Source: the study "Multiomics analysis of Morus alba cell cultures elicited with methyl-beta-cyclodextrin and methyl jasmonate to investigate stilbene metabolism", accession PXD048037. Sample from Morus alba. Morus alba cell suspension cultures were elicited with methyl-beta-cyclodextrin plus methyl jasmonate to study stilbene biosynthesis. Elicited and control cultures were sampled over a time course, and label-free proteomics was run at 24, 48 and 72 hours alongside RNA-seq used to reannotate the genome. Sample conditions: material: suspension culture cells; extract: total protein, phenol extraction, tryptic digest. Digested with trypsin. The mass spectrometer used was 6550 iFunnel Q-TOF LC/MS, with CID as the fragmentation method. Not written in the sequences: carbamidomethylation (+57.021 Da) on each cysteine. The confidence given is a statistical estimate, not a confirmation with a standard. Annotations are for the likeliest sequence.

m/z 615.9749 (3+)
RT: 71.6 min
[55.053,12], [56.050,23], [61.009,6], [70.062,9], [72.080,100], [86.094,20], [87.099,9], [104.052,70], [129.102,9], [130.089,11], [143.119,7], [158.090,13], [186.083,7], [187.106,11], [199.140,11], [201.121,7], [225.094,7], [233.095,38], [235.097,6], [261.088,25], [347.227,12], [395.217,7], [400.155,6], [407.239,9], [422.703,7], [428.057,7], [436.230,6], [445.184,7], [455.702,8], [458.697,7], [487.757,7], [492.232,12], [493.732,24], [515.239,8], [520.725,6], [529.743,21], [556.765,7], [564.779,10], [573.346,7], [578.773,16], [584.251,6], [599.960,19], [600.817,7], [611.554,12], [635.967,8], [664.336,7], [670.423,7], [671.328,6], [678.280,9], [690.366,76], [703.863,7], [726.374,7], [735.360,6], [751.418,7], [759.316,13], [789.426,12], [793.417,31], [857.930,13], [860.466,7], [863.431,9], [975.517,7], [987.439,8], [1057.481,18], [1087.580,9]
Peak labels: immonium V 72.080; immonium L/I 86.094; immonium M 104.052; y1-H2O 129.102; y1-NH3 130.089; internal VT 201.121; a2 233.095; b2 261.088; y3 347.227; y7^2 395.217; y9^2 487.757; b8^2 493.732; b9-NH3^2 520.725; b10^2 578.773; y6 690.366; y13-NH3^2 735.360; b6 759.316; y7 789.426; y14^2 793.417; y15^2 857.930; y8 860.466; b9 1057.481; y10 1087.580
Matches:
* MEVDHFLNAVDEVTVK	99%
Mods: none; Chemical formula: C81H128N20O27S; Calculated monoisotopic mass: 1844.8978 Da; Share of listed intensity explained: 59%; Bond coverage: 8 of 15; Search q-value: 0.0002; Protein match: Complex III subunit II (a-MPP, Q948V5); Protein positions: 453-468; Observed mass: 1844.903 Da; Residues whose order the peaks leave open: V3-F6, D11-V13, T14-K16